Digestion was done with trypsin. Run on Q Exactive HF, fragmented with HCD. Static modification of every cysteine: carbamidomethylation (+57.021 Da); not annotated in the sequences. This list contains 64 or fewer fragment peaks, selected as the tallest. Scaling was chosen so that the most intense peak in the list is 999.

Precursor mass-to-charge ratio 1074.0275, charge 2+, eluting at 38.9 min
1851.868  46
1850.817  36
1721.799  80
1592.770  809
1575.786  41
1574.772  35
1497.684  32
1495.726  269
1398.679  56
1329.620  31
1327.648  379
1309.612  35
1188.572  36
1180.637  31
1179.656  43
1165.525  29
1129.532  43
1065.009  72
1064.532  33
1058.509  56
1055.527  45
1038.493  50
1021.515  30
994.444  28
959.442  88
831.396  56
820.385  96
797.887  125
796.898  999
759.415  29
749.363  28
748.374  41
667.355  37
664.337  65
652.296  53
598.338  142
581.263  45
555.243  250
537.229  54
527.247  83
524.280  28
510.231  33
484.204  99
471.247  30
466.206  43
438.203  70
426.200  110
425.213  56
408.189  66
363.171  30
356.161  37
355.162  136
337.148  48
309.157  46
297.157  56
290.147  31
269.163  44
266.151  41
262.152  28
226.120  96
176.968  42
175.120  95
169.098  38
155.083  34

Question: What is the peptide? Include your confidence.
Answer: APGAEEPPAPTAVQCFVYSR
Confidence: 99%

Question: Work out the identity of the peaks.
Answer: 796.898 -> y14++, 1592.770 -> y14, 1327.648 -> y11, 1495.726 -> y13, 555.243 -> b6, 355.162 -> internal-PGAE, 426.200 -> b5, 484.204 -> internal-PGAEE, 226.120 -> b3, 820.385 -> b9, 175.120 -> y1, 959.442 -> y7, 527.247 -> a6, 1721.799 -> y15, 1065.009 -> parent-H2O++, 408.189 -> b5-H2O, 664.337 -> y11++, 297.157 -> b4, 425.213 -> y3, 1398.679 -> y12, 1058.509 -> y8, 831.396 -> y6, 537.229 -> b6-H2O, 652.296 -> b7, 1038.493 -> y19++, 269.163 -> a4, 1129.532 -> y9, 266.151 -> internal-PPA, 748.374 -> y13++, 1575.786 -> y14-NH3, 169.098 -> b2, 1188.572 -> b13, 1574.772 -> y14-H2O, 1309.612 -> y11-H2O, 155.083 -> internal-PG, 524.280 -> y4, 262.152 -> y2